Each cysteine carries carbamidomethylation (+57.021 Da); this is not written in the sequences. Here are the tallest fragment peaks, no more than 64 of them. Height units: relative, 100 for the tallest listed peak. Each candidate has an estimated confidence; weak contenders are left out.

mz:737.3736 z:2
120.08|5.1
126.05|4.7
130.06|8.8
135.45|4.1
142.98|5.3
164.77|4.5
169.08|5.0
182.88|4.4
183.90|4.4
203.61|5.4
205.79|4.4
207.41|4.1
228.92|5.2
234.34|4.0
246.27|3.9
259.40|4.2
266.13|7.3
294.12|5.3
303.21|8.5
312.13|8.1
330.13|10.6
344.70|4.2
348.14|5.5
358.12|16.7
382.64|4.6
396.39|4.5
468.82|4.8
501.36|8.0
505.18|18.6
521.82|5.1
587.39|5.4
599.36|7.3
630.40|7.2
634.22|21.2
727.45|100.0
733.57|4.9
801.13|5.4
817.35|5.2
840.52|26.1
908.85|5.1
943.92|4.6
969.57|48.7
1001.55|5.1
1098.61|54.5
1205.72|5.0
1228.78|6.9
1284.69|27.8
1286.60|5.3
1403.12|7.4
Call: [+42.0106]-M[+15.9949]WEELPEVVRK
Probability correct: 99%
Mods: acetylation on the N-terminus and oxidation on M1
Molecular formula: C66H104N16O20S
Monoisotopic mass: 1472.7334 Da
Precursor error: -0.5 ppm
Intensity explained: 65%
Protein's organism: Homo sapiens
Observed mass: 1472.733 Da
Order not fixed by the main ion series: R10-K11
Fragment annotation: 303.21 = y2, 501.36 = y4, 630.40 = y5, 727.45 = y6, 840.52 = y7, 969.57 = y8, 1098.61 = y9, 1284.69 = y10, 505.18 = b3, 634.22 = b4, 312.13 = b2-CH4SO, 358.12 = b2-H2O, 348.14 = a2

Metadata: The origin of the sample is Homo sapiens. Proteins were subjected to digestion with trypsin. Fragmentation was carried out by HCD.